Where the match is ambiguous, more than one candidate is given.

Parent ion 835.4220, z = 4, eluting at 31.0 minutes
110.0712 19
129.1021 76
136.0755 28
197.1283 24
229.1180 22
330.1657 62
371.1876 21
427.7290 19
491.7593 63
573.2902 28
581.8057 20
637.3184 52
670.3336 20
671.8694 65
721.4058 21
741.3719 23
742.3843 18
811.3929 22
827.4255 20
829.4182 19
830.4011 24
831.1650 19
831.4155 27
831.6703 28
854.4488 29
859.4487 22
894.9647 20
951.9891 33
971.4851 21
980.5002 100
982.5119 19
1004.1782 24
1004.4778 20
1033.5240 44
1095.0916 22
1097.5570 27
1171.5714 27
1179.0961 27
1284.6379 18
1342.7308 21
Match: KQEFHALQYQYNAYAAKLAEFKQTHPVD
Probability correct: 0.99
Chemical formula: C154H224N40O44 | Share of listed intensity explained: 60% | Bond coverage: 12 of 27 | Protein: Lipoprotein (Amuc_1486, B2UL35) | Observed mass: 3337.659 Da | Residues whose order the peaks leave open: K1-H5, Y14-L18, A19-E20, F21-H25, P26-D28
Explained peaks: [(491.7593, "b8 2+"), (330.1657, "y3"), (637.3184, "b10 2+"), (1033.5240, "y18 2+"), (951.9891, "y17 2+"), (854.4488, "b7"), (573.2902, "b9 2+"), (136.0755, "imm. Y"), (831.6703, "parent-NH3 4+ M+2"), (1171.5714, "y10"), (1097.5570, "y19 2+"), (1179.0961, "y20 2+"), (831.4155, "parent-NH3 4+ M+1"), (197.1283, "internal PV"), (741.3719, "b6"), (859.4487, "y15 2+"), (811.3929, "b13 2+"), (971.4851, "y8"), (371.1876, "b6 2+"), (894.9647, "y16 2+"), (670.3336, "b5"), (110.0712, "imm. H"), (831.1650, "parent-NH3 4+"), (427.7290, "b7 2+"), (982.5119, "b8")]

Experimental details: organism=Akkermansia muciniphila ATCC BAA-835. Protease: trypsin. Spectra from Orbitrap Exploris 480, fragmentation method HCD.